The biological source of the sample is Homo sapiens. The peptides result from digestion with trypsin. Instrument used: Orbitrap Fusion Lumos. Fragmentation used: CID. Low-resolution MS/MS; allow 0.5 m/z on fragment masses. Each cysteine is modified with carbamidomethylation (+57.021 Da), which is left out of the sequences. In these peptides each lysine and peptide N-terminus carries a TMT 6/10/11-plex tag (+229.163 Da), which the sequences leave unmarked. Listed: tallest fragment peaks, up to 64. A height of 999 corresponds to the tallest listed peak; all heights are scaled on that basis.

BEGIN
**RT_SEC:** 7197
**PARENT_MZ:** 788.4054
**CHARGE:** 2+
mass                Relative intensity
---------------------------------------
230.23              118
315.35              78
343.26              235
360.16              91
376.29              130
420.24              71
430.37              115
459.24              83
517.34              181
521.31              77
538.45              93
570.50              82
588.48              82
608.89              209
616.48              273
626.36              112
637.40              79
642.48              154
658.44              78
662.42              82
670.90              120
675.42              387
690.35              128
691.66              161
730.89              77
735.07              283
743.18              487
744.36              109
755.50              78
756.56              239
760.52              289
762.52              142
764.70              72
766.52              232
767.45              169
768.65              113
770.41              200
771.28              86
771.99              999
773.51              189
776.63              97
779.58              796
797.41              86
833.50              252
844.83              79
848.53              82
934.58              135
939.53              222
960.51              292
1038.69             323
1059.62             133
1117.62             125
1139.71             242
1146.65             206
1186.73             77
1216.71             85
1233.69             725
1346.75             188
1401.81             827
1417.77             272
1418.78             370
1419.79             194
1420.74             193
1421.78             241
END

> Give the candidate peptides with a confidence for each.
1. LSSVYCVTFDR | 99%

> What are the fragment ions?
315.35 a1, 343.26 b1, 420.24 y3-NH3, 430.37 b2, 517.34 b3, 538.45 y4, 588.48 a4, 616.48 b4, 637.40 y5, 797.41 y6, 939.53 b6, 960.51 y7, 1038.69 b7, 1059.62 y8, 1139.71 b8, 1146.65 y9, 1233.69 y10, 1401.81 b10

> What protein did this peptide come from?
PH-interacting protein (PHIP, Q8WWQ0), residues 183 to 193.

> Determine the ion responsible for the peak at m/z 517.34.
The signal at m/z 517.34 is annotated b3: the first 3 residues (LSS), charge 1+.

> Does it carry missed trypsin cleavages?
Count: 0.

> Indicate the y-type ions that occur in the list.
y4, y5, y6, y7, y8, y9 and y10.